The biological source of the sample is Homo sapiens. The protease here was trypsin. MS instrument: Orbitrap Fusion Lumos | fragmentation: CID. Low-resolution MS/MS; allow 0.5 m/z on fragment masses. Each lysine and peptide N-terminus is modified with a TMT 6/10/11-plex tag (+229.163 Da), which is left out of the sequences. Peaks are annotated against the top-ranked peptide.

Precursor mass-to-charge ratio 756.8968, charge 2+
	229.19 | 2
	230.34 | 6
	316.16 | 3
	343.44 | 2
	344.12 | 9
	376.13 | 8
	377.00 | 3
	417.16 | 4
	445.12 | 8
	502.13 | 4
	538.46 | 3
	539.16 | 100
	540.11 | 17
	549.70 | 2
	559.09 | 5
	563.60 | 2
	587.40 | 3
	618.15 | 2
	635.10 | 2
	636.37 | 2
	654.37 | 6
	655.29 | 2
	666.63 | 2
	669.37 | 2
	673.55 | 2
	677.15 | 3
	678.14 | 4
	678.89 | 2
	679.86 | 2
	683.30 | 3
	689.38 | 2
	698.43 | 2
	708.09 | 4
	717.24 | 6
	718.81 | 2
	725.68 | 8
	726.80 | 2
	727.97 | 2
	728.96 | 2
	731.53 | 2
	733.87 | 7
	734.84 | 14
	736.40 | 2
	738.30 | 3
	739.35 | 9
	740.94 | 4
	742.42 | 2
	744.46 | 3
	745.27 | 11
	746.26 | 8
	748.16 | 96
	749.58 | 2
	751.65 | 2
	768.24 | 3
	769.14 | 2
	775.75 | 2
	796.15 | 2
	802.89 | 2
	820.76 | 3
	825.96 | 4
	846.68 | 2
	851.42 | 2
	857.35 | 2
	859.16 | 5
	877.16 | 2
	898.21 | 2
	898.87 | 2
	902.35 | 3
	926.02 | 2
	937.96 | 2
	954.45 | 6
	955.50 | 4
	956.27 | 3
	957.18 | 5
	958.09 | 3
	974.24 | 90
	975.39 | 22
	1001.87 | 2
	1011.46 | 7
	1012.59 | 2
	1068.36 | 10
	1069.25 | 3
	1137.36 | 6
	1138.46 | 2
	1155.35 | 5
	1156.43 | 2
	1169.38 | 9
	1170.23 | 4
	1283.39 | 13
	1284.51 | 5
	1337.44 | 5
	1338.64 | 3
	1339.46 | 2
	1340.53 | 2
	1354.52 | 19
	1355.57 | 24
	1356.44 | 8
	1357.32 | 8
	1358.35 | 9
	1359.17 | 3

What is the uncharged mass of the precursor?
Using (m/z − 1.00728) × 2, the mass is 1511.779 Da.

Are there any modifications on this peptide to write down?
Modifications to report: none.

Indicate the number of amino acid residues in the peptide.
9 residues in total.

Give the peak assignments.
y1 +K at 376.13 | y2 +Y at 539.16 | y3 +D at 654.37 | y4 +N at 768.24 | y5 +W at 954.45 | y6 +G at 1011.46 | y7 +G at 1068.36 | y8 +T at 1169.38 | b1 +N at 344.12 | b2 +T at 445.12 | b3 +G at 502.13 | b4 +G at 559.09 | b5 +W at 745.27 | b6 +N at 859.16 | b7 +D at 974.24 | b8 +Y at 1137.36 | a1 at 316.16 | a2 at 417.16 | a5 at 717.24 | parent-H2O++ at 748.16 | y2 13C at 540.11 | y3 13C at 655.29 | y4 13C at 769.14 | y5 13C at 955.50 | b7 13C at 975.39 | y6 13C at 1012.59 | y7 13C at 1069.25 | b8 13C at 1138.46 | y8 13C at 1170.23

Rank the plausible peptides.
NTGGWNDYK
Match confidence: 0.99
Other possibilities: none in contention

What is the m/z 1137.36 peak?
The peak at m/z 1137.36 is the ion b8, which here means the first 8 residues (NTGGWNDY), charge 1+.

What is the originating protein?
Trinucleotide repeat-containing gene 6B protein (TNRC6B, Q9UPQ9), residues 694 to 702.

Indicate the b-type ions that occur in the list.
b1, b2, b3, b4, b5, b6, b7 and b8.

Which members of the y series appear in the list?
y1, y2, y3, y4, y5, y6, y7 and y8.